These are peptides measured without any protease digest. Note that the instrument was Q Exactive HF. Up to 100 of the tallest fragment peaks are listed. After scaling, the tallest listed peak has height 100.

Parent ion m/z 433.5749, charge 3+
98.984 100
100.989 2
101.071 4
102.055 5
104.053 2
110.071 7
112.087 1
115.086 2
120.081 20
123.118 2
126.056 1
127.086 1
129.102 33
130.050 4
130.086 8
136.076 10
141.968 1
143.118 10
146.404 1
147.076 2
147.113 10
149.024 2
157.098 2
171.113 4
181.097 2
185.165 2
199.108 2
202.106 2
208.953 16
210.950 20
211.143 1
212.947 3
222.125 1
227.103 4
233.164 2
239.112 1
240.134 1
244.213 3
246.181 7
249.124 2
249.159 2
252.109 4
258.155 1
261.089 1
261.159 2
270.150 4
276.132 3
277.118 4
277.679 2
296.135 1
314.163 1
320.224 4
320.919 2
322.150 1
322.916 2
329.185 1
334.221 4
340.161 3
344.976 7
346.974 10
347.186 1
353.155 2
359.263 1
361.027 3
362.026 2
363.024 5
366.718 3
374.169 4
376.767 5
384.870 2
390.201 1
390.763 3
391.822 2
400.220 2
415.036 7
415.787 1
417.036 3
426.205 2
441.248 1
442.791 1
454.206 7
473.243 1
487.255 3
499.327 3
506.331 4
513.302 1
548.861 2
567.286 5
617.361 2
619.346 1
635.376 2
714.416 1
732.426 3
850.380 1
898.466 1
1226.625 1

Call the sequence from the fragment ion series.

Precursor record: m/z 433.5749 | charge 3+ | neutral mass 1297.703 Da.

y series, read from the C-terminus, beginning at water plus a proton (19.018):
y1 147.113: +128.095 = K
y2 246.181: +99.068 = V
y3 359.263: +113.082 = L/I
y4 506.331: +147.068 = F
y5 635.376: +129.045 = E
y6 732.426: +97.050 = P
Last y ion to whole peptide (MH+): 566.28 = residues not identified by this step

b ions in order from the N-terminus, measured from a proton (1.007):
b ion 340.161: +339.154 = residues not identified by this step
b ion 454.206: +114.045 = N
b ion 567.286: +113.080 = L/I

Result: [339.154]NLPEFLVK, incomplete where a mass is shown. Any L could be I.

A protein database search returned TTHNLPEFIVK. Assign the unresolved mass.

Gap 339.154 -> TTH (339.154)
The whole peptide comes to 1297.703 Da, against 1297.703 measured.

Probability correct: 99%
Assignments:
102.055	Imm-E
110.071	Imm-H
120.081	Imm-F
129.102	y(1)-H2O+
130.086	y(1)-NH3+
147.113	y(1)+
246.181	y(2)+
322.150	b(3)-H2O+
340.161	b(3)+
359.263	y(3)+
366.718	y(6)++
426.205	a(4)+
454.206	b(4)+
506.331	y(4)+
567.286	b(5)+
617.361	y(5)-H2O+
635.376	y(5)+
714.416	y(6)-H2O+
732.426	y(6)+